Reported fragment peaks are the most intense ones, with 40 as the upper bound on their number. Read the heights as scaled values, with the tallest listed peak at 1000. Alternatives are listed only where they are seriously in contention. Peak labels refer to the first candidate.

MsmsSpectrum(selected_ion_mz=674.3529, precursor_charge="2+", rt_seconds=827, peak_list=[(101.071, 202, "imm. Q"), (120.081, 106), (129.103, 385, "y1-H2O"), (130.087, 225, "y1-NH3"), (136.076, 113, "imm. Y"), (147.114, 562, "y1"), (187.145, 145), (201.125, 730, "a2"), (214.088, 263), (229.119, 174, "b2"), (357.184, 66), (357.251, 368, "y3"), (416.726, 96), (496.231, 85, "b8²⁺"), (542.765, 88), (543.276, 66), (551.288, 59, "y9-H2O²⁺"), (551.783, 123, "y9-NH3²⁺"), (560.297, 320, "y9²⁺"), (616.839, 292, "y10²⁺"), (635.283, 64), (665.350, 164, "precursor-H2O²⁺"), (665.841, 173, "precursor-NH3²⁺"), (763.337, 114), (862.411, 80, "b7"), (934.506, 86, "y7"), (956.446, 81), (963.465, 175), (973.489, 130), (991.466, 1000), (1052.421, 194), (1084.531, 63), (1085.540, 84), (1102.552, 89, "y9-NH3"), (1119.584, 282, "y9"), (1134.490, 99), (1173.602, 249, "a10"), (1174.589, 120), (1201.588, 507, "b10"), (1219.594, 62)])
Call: DIQGYREEPLK
Chance of being right: 0.99
Chemical formula: C59H94N16O20
Monoisotopic mass: 1346.6830 Da
Bond coverage: 6 of 10
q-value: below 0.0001
Protein match: DUF1847 domain-containing protein (DEACI_2565, A0A8S0WPG0)
Protein positions: 48-58
Precursor neutral mass: 1346.691 Da

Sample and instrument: Sample from Acididesulfobacillus acetoxydans. Sample details: strain: DSM 29876; material: cells; medium: anoxic basal medium with glycerol and yeast extract; time: mid-exponential phase; treatment: nitrate as electron acceptor (20 mM nitrate). Enzyme used for proteolysis: trypsin. Tandem mass spectra were obtained on Orbitrap Exploris 480 by means of HCD fragmentation.